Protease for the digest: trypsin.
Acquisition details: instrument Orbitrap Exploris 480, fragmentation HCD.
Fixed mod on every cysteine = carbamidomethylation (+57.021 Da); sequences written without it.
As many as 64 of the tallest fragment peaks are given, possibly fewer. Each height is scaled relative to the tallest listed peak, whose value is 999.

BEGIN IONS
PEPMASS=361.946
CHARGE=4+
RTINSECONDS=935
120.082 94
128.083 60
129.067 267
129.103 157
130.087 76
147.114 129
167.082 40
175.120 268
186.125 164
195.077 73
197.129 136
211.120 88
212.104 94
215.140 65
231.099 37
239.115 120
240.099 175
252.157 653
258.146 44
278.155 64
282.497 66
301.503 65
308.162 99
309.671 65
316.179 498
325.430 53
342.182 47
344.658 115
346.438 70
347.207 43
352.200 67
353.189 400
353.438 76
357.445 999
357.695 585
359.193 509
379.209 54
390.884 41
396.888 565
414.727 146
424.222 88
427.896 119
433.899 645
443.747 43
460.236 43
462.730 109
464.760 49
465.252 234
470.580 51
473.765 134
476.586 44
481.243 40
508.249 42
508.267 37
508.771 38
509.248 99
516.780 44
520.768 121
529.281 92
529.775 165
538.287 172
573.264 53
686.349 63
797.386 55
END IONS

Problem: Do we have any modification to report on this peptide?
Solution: Yes, namely deamidation on N8.

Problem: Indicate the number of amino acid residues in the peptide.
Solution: It contains 12 residues.

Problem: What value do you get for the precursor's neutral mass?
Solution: 1443.755 Da [(m/z − 1.00728) × 4].

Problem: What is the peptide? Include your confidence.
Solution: QQLETARN(deam)ATRR
Confidence: 98%
Alternative assignments: none found

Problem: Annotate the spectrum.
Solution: 175.120: y1 | 252.157: y4^2+ | 309.671: y5^2+ | 282.497: y7^3+ | 473.765: y8^2+ | 316.179: y8^3+ | 538.287: y9^2+ | 359.193: y9^3+ | 396.888: y10^3+ | 424.222: b11^3+ | 379.209: y6-NH3^2+ | 414.727: y7-NH3^2+ | 464.760: y8-H2O^2+ | 465.252: y8-NH3^2+ | 529.281: y9-H2O^2+ | 529.775: y9-NH3^2+ | 239.115: b2-H2O | 240.099: b2-NH3 | 352.200: b3-H2O | 481.243: b4-H2O | 462.730: b8-H2O^2+ | 357.445: precursor-H2O^4+ | 231.099: int(ET) | 357.695: precursor-H2O^4+ M+1

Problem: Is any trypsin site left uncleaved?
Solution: Total missed: 2 (after R7 and R11).

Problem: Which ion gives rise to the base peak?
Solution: What appears at m/z 357.445 is precursor-H2O^4+, namely the whole peptide after loss of water.